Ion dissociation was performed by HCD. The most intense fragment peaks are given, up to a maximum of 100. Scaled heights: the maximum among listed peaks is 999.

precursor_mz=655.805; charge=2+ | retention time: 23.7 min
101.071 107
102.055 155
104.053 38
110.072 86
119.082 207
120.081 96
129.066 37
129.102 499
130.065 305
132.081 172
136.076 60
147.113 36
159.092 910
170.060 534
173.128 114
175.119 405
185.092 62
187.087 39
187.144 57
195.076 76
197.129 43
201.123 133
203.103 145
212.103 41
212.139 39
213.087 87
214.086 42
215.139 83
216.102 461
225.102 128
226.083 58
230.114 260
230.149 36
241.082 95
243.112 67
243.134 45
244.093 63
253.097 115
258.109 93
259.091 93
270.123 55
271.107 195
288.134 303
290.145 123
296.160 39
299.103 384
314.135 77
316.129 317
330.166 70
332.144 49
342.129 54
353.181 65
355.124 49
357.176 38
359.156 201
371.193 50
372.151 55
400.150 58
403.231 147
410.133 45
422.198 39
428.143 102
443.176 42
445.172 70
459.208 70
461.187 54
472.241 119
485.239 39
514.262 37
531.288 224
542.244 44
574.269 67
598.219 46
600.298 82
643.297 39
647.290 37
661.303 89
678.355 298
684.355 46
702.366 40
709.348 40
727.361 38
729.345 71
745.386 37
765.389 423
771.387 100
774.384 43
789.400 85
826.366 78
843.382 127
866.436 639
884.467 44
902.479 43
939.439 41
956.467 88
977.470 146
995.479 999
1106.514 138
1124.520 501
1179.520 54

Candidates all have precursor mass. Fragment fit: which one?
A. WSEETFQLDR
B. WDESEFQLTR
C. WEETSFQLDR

Answer: C

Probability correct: 0.99
Annotated peaks:
y8	995.48
imm(W)	159.09
y7	866.44
y9	1124.52
y6	765.39
y1	175.12
b2	316.13
a2	288.13
y5	678.36
y4	531.29
imm(E)	102.06
y3	403.23
y8-H2O	977.47
y9-H2O	1106.51
y2	290.15
imm(Q)	101.07
imm(F)	120.08
int EE-H2O	241.08
int EE	259.09
b3	445.17
int QLD	357.18
p-NH3²⁺	647.29
y4-NH3	514.26